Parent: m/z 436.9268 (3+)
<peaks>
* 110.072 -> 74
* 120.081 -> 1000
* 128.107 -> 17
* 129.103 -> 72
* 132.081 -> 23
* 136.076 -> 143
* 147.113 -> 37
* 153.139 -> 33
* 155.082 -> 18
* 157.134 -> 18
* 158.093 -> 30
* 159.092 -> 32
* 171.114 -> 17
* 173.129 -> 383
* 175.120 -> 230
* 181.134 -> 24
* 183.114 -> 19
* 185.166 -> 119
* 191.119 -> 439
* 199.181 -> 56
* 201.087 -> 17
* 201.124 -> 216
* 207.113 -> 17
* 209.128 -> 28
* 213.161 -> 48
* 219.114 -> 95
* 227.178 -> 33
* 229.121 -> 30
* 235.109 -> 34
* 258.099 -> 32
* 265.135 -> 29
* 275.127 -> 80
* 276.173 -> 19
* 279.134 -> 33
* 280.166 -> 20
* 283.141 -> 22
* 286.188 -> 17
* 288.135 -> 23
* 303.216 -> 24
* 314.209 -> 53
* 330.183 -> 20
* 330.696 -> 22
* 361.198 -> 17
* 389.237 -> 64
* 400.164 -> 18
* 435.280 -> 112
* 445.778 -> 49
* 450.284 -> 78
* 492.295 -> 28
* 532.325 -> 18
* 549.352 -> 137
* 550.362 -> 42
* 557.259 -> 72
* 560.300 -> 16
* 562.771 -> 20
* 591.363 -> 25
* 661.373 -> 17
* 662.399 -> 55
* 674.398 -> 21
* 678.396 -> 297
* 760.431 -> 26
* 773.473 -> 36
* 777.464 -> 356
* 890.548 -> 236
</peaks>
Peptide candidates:
1. AFSIIVEVFKR: 99%
Formula: C63H101N15O15
Monoisotopic mass: 1307.7602 Da
Precursor mass error: -1.2 ppm
Share of listed intensity explained: 77%
Backbone bonds with an ion: 8 of 10
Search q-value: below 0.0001
Interpreted peaks:
120.08	immonium F
158.09	y1-NH3
173.13	internal SI-CO
175.12	y1
183.11	internal SI-H2O
185.17	internal IV-CO
191.12	a2
199.18	internal II-CO
201.12	internal SI
207.11	internal FS-CO
213.16	internal IV
219.11	b2
227.18	internal II
229.12	internal VE
235.11	internal FS
276.17	internal FK
286.19	y2-NH3
288.14	b3-H2O
303.22	y2
314.21	internal SII
330.70	y5-H2O^2
389.24	y6^2
445.78	y7^2
450.28	y3
532.33	y4-NH3
549.35	y4
661.37	y5-NH3
678.40	y5
760.43	b7
777.46	y6
890.55	y7

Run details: The protease used was trypsin. The fragmentation method was HCD.